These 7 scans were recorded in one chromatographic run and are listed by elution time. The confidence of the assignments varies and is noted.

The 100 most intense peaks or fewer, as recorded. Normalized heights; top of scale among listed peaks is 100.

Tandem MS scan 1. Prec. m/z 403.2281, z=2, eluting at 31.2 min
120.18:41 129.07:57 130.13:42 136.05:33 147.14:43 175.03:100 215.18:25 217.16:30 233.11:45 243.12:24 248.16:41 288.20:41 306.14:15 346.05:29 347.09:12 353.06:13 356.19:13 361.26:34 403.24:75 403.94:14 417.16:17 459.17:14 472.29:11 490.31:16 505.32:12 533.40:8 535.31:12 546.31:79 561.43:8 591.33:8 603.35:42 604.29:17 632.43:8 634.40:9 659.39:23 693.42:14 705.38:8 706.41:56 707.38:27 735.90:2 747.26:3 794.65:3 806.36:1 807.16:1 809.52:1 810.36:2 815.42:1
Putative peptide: VCLELTK (highly likely)
From protein: Cdc42-interacting protein 4 (TRIP10, Q15642); Location: 98-104; Observed mass: 804.442 Da
Assigned peaks:
mz,ion
129.07,y1-H2O
147.14,y1
175.03,a2
248.16,y2
288.20,a3
361.26,y3
472.29,y4-H2O
490.31,y4
603.35,y5
604.29,y5 iso1
659.39,b6
706.41,y6
707.38,y6 iso1

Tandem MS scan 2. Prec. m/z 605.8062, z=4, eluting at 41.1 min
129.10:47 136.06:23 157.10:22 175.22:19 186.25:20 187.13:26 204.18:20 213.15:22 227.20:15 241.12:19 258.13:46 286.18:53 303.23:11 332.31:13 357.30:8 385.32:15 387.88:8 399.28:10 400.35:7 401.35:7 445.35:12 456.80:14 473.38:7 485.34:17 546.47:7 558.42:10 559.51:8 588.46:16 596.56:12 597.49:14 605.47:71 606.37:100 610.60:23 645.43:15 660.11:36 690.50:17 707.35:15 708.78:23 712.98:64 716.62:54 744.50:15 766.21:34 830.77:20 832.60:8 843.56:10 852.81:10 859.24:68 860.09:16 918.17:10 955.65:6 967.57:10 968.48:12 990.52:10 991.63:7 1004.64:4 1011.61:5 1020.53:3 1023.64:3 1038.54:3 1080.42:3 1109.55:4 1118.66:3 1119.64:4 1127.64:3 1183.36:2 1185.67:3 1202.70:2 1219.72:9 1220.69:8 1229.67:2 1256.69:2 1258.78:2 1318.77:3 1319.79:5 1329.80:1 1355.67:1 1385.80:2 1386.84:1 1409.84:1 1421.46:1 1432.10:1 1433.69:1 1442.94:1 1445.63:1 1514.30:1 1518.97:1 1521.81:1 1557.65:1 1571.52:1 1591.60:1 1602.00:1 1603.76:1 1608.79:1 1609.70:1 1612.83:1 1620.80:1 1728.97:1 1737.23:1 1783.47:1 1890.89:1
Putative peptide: QLADGSMDVVVCTLVLCSVQSPR (about even)
Observed mass: 2419.196 Da
Assigned peaks:
mz,ion
157.10,y1-H2O or b3(2+)
175.22,y1
445.35,y8(2+)
485.34,b5
558.42,b11(2+)
660.11,b13(2+)
716.62,b14(2+)
766.21,b15(2+)
859.24,y16(2+)
918.17,b18(2+)
967.57,b19(2+)
968.48,y18(2+)
1185.67,y11-NH3
1202.70,y11
1319.79,b13

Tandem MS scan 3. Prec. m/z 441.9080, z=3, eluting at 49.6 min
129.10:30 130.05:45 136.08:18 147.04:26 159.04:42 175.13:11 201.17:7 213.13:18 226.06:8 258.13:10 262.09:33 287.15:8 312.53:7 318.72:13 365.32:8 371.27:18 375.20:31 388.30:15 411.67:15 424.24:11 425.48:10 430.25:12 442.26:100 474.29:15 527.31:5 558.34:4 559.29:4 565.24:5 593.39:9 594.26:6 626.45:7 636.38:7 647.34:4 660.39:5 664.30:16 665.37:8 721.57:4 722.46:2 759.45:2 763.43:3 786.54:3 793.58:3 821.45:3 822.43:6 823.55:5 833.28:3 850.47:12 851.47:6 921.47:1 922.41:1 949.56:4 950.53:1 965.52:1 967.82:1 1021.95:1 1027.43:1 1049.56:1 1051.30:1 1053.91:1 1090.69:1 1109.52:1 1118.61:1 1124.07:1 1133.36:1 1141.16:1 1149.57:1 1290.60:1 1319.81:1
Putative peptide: EQLCIHPEVKK (highly likely)
From protein: Regulator of telomere elongation helicase 1 (RTEL1, Q9NZ71); Location: 142-152; Observed mass: 1322.702 Da
Assigned peaks:
mz,ion
129.10,y1-H2O
130.05,y1-NH3 or b2(2+)
147.04,y1
201.17,y5(3+)
258.13,b2
318.72,y8(3+)
371.27,b3
411.67,b7(2+)
474.29,b4
821.45,b7
850.47,y7
851.47,y7 iso1
1049.56,b9

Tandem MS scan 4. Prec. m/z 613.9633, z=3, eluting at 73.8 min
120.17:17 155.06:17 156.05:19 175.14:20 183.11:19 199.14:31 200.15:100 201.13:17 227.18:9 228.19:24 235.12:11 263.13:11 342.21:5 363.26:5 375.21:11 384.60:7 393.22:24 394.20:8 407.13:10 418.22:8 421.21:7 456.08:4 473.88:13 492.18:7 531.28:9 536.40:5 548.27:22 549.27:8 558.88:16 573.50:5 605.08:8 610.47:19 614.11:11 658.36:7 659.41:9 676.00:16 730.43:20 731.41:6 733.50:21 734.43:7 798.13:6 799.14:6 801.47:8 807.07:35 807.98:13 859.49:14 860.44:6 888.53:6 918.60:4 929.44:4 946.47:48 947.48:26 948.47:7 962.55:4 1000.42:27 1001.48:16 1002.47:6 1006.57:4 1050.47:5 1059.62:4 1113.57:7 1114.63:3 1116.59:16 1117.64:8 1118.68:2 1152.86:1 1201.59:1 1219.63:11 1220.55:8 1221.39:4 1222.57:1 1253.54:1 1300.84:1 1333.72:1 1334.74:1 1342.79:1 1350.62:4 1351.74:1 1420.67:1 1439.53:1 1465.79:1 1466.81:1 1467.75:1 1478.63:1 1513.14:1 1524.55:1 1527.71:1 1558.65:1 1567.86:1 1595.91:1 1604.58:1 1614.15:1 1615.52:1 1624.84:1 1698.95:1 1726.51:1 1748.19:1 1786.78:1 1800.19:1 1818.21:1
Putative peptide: NLFDMCGISEAQLKDR (highly likely)
From protein: Actin nucleation-promoting factor WASL (WASL, O00401); Location: 234-249; Observed mass: 1838.868 Da
Assigned peaks:
mz,ion
120.17,F immonium
175.14,y1
200.15,a2
228.19,b2
375.21,b3
418.22,y3
473.88,y8(2+)
531.28,y4
558.88,y10(2+)
610.47,y11(2+)
659.41,y5
676.00,y12(2+)
730.43,y6
731.41,y6 iso1
733.50,y13(2+)
798.13,y14-H2O(2+)
807.07,y14(2+)
859.49,y7
860.44,y7 iso1
929.44,y8-NH3
946.47,y8
947.48,y8 iso1
1059.62,y9
1116.59,y10
1117.64,y10 iso1
1219.63,y11
1220.55,y11 iso1
1350.62,y12
1351.74,y12 iso1

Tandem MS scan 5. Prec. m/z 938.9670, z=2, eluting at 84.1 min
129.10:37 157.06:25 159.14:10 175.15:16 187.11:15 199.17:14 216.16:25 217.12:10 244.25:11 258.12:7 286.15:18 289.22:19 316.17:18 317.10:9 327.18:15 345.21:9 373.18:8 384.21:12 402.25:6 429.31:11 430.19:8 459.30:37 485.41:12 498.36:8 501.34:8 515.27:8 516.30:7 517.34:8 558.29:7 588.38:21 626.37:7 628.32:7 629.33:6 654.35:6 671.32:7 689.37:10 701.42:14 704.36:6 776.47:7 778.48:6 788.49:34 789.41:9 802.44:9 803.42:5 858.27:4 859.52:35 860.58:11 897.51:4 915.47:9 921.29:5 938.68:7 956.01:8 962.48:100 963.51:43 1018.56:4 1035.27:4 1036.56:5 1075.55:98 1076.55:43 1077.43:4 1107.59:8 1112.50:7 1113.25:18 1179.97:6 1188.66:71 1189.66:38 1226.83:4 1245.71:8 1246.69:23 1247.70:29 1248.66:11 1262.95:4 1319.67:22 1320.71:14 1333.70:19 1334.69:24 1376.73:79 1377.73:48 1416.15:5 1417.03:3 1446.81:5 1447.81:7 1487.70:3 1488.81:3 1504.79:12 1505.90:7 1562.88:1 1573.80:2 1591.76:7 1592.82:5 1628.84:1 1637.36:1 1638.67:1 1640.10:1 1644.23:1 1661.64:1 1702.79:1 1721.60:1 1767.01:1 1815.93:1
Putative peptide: GVESQGMLLCASIEGINR (highly likely)
From protein: Tyrosine--tRNA ligase, cytoplasmic (YARS1, P54577); Location: 433-450; Observed mass: 1875.919 Da
Assigned peaks:
mz,ion
129.10,a2
157.06,b2
175.15,y1
258.12,a3
286.15,b3
289.22,y2
345.21,a4
373.18,b4
384.21,y3-H2O
402.25,y3
459.30,y4
501.34,b5
558.29,b6
588.38,y5
671.32,b7-H2O
689.37,b7
701.42,y6
788.49,y7
789.41,y7 iso1
802.44,b8
803.42,b8 iso1
859.52,y8
860.58,y8 iso1
897.51,b9-H2O
915.47,b9
962.48,y9
963.51,y9 iso1
1018.56,b10
1075.55,y10
1076.55,y10 iso1
1188.66,y11
1189.66,y11 iso1
1319.67,y12
1320.71,y12 iso1
1376.73,y13
1377.73,y13 iso1
1447.81,a15
1487.70,y14-NH3
1488.81,y14-NH3 iso1
1504.79,y14
1505.90,y14 iso1
1573.80,y15-H2O
1591.76,y15
1592.82,y15 iso1

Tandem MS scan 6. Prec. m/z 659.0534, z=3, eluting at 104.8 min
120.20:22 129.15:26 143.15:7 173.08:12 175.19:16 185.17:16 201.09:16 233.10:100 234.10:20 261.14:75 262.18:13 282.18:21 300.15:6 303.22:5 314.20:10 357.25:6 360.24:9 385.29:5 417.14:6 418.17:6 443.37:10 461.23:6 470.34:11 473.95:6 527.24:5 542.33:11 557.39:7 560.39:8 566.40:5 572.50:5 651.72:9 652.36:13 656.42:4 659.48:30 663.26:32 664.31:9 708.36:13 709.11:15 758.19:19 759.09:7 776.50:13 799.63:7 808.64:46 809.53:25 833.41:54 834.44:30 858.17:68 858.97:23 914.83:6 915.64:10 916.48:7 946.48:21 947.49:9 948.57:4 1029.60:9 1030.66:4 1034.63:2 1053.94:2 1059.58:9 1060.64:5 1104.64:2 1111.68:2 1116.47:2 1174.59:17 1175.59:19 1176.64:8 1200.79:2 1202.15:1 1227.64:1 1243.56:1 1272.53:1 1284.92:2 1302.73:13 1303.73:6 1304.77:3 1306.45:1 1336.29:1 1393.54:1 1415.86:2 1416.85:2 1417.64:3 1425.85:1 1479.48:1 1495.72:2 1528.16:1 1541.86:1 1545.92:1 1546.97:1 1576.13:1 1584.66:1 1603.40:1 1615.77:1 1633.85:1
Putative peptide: FLVTVIKDLLGLCEQKR (highly likely)
From protein: Exportin-1 (XPO1, O14980); Location: 516-532; Observed mass: 1974.138 Da
Assigned peaks:
mz,ion
175.19,y1
233.10,a2
261.14,b2
303.22,y2
360.24,b3
417.14,y7(2+)
461.23,b4
473.95,y8(2+)
542.33,b5-H2O or y4-H2O
652.36,y11(2+)
663.26,y5
664.31,y5 iso1
708.36,y12(2+) or b13(2+)
758.19,y13(2+)
776.50,y6
799.63,y14-H2O(2+)
808.64,y14(2+)
833.41,y7
834.44,y7 iso1
858.17,y15(2+)
914.83,y16(2+)
946.48,y8
947.49,y8 iso1
1029.60,b9
1030.66,b9 iso1
1059.58,y9
1060.64,y9 iso1
1174.59,y10
1302.73,y11
1303.73,y11 iso1

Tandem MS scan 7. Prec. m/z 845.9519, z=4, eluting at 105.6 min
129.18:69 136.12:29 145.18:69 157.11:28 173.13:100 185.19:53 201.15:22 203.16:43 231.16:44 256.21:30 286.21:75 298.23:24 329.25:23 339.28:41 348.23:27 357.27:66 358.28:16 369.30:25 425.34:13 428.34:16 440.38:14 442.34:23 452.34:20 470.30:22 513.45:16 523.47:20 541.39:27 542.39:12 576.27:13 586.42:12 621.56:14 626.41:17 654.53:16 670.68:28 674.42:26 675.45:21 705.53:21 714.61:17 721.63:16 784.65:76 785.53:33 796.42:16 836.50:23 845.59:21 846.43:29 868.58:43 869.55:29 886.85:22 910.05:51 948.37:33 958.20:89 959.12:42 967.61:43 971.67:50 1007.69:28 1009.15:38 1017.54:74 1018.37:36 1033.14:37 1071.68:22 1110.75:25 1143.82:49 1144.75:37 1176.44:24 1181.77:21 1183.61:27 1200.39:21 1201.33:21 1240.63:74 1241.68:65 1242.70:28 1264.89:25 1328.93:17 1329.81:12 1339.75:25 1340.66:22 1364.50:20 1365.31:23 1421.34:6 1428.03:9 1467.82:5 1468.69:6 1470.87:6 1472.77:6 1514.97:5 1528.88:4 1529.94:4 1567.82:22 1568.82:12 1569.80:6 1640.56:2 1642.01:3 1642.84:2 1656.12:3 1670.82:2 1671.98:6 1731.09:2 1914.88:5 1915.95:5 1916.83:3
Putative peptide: TALALAIAQELGSKVPFCPMVGSEVYSTEIKK (highly likely)
From protein: RuvB-like 1 (RUVBL1, Q9Y265); Location: 77-108; Observed mass: 3379.778 Da
Assigned peaks:
mz,ion
129.18,y1-H2O
136.12,Y immonium
145.18,a2
173.13,b2
286.21,b3
329.25,a4
339.28,b4-H2O
357.27,b4
358.28,b4 iso1
442.34,a5
452.34,b5-H2O
470.30,b5
541.39,b6
542.39,b6 iso1
626.41,a7
654.53,b7
670.68,y12(2+)
705.53,y6
784.65,y14(2+)
868.58,y7
869.55,y7 iso1
958.20,y17(2+)
967.61,y8
1007.69,y18(2+)
1009.15,y28(3+)
1143.82,y21(2+)
1183.61,y10
1200.39,y22(2+)
1240.63,y11
1241.68,y11 iso1
1264.89,y23(2+)
1328.93,y24(2+)
1339.75,y12
1340.66,y12 iso1
1364.50,y25(2+)
1470.87,y13
1567.82,y14
1568.82,y14 iso1
1670.82,y15
1914.88,y17
1915.95,y17 iso1

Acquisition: The material is from Homo sapiens. The sample: strain: HEK; material: cell lysate; extract: GFP-Trap immunoprecipitation, on-bead trypsin/LysC digest; time: 2 days after transfection. The proteins underwent trypsin digestion. MS2 spectra: HCD, acquired on Orbitrap Fusion. Expect fragment mass errors of up to 0.5 m/z.